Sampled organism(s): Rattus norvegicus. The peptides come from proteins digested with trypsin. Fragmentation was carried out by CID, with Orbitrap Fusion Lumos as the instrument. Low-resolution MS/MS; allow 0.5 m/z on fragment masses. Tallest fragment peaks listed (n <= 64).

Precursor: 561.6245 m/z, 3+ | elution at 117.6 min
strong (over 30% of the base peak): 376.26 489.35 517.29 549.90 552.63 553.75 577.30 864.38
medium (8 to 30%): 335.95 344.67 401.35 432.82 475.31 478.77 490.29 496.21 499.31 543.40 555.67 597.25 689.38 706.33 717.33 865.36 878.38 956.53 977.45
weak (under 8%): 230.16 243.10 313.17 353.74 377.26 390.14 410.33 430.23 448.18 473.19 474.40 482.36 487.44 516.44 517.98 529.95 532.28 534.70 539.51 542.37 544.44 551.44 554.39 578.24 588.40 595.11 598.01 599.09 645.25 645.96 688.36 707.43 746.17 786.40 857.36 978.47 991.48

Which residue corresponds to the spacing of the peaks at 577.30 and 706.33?
Difference 129.03, in line with glutamate (E) (residue mass 129.04).

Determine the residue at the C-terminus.
K, lysine.

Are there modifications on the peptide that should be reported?
Yes - a TMT 6/10/11-plex tag on the N-terminus and a TMT 6/10/11-plex tag on K10.

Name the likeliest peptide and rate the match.
(+229.16)-DNEEFIESNK(+229.16), probability 99%

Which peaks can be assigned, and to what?
376.26 y1+
490.29 y2+
577.30 y3+
706.33 y4+
410.33 y5++
717.33 b4+
864.38 b5+
432.82 b5++
977.45 b6+
489.35 b6++
597.25 b8++
688.36 y4-H2O+
689.38 y4-NH3+
401.35 y5-H2O++
555.67 p-H2O+++
377.26 y1+ isotope
578.24 y3+ isotope
707.43 y4+ isotope
865.36 b5+ isotope
978.47 b6+ isotope

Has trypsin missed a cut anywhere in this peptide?
Count: 0.

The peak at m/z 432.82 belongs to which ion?
m/z 432.82 is identified as b5++, representing the first 5 residues (DNEEF), charge 2+.

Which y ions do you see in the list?
y1, y2, y3, y4 and y5.